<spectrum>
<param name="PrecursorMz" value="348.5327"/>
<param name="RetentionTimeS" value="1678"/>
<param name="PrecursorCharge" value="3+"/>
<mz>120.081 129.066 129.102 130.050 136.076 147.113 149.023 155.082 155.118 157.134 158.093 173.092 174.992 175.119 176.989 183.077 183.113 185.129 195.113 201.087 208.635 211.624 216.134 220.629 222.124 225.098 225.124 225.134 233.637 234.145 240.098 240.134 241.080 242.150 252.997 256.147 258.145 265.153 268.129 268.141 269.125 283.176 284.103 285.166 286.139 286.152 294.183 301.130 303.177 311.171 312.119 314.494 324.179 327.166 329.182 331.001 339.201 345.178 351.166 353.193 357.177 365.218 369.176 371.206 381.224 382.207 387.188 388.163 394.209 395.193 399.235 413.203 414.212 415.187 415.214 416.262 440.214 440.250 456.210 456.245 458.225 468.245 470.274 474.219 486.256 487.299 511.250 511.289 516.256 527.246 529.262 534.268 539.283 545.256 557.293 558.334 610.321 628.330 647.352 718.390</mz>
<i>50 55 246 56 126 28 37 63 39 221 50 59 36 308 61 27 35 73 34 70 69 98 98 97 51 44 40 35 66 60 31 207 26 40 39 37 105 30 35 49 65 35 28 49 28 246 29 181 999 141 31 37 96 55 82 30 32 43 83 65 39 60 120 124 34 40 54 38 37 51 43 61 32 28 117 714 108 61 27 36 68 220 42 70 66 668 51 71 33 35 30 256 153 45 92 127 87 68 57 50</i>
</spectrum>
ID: EKEVAAIQR
Probability: 99%
Other possibilities: nothing close
PTMs: none | Formula: C44H78N14O15 | Precursor error: -0.8 ppm | Explained intensity: 51% | Observed mass: 1042.576 Da
Marked peaks: 303.177 y2, 416.262 y3, 487.299 y4, 175.119 y1, 286.152 y2-NH3, 157.134 AI-CO internal, 468.245 b4-H2O, 240.134 b2-H2O, 539.283 b5-H2O, 558.334 y5, 369.176 b3-H2O, 258.145 b2, 557.293 b5, 610.321 b6-H2O, 185.129 AI internal, 208.635 y3²⁺, 628.330 b6, 486.256 b4, 387.188 b3, 158.093 y1-NH3, 285.166 y2-H2O, 399.235 y3-NH3, 470.274 y4-NH3, 242.150 IQ internal

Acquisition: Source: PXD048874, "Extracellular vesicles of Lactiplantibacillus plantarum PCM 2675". Proteins carried in extracellular vesicles of the probiotic Lactiplantibacillus plantarum PCM 2675 were identified by shotgun proteomics. Vesicles were isolated from cells grown on MRS agar, and two biological replicates were analysed; there is no comparison group in this dataset. Conditions of this sample: organism: Lactiplantibacillus plantarum; strain: PCM 2675; material: extracellular vesicles; medium: MRS agar. Proteins were cut into peptides with trypsin. Data acquired on Q Exactive HF.